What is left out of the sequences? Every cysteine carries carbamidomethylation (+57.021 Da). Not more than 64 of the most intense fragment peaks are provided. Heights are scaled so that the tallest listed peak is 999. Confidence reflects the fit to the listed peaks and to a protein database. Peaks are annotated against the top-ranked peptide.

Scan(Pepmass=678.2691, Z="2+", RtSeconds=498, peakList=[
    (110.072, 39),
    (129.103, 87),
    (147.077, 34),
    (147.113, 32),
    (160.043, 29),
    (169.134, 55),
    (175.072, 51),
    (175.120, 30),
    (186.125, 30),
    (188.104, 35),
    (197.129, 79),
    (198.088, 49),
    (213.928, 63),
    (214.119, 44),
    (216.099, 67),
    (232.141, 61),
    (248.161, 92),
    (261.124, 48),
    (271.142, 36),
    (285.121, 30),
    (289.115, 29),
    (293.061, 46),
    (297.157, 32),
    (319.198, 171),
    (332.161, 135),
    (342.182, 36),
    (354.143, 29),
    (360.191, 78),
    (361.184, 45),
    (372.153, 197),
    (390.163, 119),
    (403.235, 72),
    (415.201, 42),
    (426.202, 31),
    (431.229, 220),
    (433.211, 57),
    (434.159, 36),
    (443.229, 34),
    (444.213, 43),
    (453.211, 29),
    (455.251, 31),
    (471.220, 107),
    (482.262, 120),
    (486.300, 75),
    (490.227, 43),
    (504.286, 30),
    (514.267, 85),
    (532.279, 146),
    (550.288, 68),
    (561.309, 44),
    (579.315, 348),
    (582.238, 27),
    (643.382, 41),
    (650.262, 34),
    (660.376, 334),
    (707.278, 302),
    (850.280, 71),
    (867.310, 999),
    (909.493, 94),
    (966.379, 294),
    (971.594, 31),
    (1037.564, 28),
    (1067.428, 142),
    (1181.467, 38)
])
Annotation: 175.120 [y1], 232.141 [y2], 361.184 [y3], 490.227 [y4], 650.262 [y5], 707.278 [y6], 354.143 [y6++], 867.310 [y7], 434.159 [y7++], 966.379 [y8], 1067.428 [y9], 1181.467 [y10], 175.072 [b2], 289.115 [b3], 390.163 [b4], 850.280 [y7-NH3], 582.238 [y10-H2O++], 372.153 [b4-H2O], 471.220 [b5-H2O], 147.077 [a2], 188.104 [int. NT-CO], 198.088 [int. NT-H2O], 216.099 [int. NT]
Suggested sequence: SSNTVCGCEEGR
Conf.: 0.99
Monoisotopic mass: 1354.5242 Da
Error: -0.4 ppm
Matched intensity: 47%
Backbone bonds with an ion: 10 of 11
Precursor neutral mass: 1354.524 Da

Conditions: Species: Danio rerio. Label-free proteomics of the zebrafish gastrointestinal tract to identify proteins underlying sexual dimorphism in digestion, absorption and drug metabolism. Sample details: material: gastrointestinal tract. Cleaved with trypsin. The spectra come from Q Exactive HF, and fragmentation was by HCD.